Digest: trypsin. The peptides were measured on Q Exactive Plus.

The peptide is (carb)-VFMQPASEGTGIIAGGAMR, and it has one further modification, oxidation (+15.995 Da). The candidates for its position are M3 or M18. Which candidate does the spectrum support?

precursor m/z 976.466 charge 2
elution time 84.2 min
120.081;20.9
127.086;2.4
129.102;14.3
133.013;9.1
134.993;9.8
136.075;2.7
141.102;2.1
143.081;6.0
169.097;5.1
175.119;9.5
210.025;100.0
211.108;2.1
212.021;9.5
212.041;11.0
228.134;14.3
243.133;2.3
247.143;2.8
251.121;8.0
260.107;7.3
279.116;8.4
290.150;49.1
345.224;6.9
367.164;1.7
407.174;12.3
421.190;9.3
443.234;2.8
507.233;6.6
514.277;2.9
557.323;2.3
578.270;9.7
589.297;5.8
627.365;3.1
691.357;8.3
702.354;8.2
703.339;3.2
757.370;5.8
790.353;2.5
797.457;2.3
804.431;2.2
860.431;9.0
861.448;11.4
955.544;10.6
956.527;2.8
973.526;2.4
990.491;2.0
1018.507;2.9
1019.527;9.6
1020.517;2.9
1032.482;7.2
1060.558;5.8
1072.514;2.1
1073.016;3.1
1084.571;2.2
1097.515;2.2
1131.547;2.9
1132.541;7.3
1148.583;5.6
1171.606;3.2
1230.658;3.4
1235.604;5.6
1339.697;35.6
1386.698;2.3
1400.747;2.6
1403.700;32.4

Localized to M18: (carb)-VFMQPASEGTGIIAGGAM(ox)R. Take y6 at 578.270, y9 at 861.448 and y15 at 1403.700: this evidence fits M18 and not M3.

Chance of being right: 85%
Identified fragments:
  120.081 imm. F
  143.081 b1
  175.119 y1
  290.150 b2
  407.174 int. FMQ
  421.190 b3
  443.234 y5-CH4SO
  507.233 y5
  578.270 y6
  691.357 y7
  702.354 y15 2+
  757.370 y16-H2O 2+
  797.457 y9-CH4SO
  804.431 y8
  861.448 y9
  1019.527 y11
  1084.571 y12-CH4SO
  1131.547 y12-NH3
  1148.583 y12
  1171.606 y13-CH4SO
  1235.604 y13
  1339.697 y15-CH4SO
  1403.700 y15